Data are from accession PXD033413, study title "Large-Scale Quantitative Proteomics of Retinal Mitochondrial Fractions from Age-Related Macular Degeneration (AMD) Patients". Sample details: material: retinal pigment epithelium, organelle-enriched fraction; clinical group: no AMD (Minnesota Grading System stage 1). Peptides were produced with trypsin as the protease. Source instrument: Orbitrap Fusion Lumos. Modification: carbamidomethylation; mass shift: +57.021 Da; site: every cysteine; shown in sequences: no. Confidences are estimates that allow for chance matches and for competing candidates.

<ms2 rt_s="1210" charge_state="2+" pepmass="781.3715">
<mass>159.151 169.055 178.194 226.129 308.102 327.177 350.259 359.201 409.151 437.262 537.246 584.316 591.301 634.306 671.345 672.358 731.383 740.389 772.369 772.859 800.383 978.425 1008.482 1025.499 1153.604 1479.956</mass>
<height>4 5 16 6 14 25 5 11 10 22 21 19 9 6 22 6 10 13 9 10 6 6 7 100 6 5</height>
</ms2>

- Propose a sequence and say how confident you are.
  1) FCTKPQESPGAPSR, firm

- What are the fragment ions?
  359.201 [y3], 584.316 [y6], 671.345 [y7], 800.383 [y8], 1025.499 [y10], 1153.604 [y11], 308.102 [b2], 409.151 [b3], 537.246 [b4], 634.306 [b5], 978.425 [b8], 327.177 [y7-H2O++], 1008.482 [y10-NH3], 772.369 [precursor-H2O++], 772.859 [precursor-NH3++]

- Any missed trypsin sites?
  There are none.